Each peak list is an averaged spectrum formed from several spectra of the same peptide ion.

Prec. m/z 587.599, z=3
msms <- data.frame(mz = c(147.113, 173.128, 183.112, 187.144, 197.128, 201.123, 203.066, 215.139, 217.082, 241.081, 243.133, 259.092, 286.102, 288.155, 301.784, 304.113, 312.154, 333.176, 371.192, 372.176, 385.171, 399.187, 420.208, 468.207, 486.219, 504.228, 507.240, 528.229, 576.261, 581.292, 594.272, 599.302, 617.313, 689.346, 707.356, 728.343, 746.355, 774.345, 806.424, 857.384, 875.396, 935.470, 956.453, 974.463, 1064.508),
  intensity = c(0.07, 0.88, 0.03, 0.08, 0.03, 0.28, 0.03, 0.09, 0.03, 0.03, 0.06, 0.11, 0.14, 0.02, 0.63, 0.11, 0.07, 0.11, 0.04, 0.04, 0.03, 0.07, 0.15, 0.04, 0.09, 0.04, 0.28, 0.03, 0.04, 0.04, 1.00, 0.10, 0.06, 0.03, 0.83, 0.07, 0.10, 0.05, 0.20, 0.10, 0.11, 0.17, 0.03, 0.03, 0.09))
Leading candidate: SLSDT[Phospho]LEEVLSSSGEK
P(correct): 85%
Alternatives: SLS[Phospho]DTLEEVLSSSGEK, 10%
The peaks do not settle the modification site.
Chemical formula: C69H118N17O34P | Bond coverage: 11 of 15 | Protein match: Uncharacterized protein YqjD (yqjD, P64581) | Location: 16-31 | Order taken from the database: S1-L2, D4-L6, G14-E15
Annotated peaks, taking the likeliest candidate: 147.113 is y1 | 333.176 is y3 | 420.208 is y4 | 507.240 is y5 | 594.272 is y6 | 707.356 is y7 | 806.424 is y8 | 935.470 is y9 | 1064.508 is y10 | 201.123 is b2 | 288.155 is b3 | 576.261 is y6-H2O | 689.346 is y7-H2O | 183.112 is b2-H2O | 385.171 is b4-H2O | 486.219 is b5-H3PO4 | 599.302 is b6-H3PO4 | 728.343 is b7-H3PO4 | 857.384 is b8-H3PO4 | 956.453 is b9-H3PO4 | 173.128 is a2 | 203.066 is internal-SD | 215.139 is internal-LE-CO | 241.081 is internal-EE-H2O | 243.133 is internal-LE | 259.092 is internal-EE | 372.176 is internal-LEE

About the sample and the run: Biological source: Escherichia coli. The fragmentation method was HCD.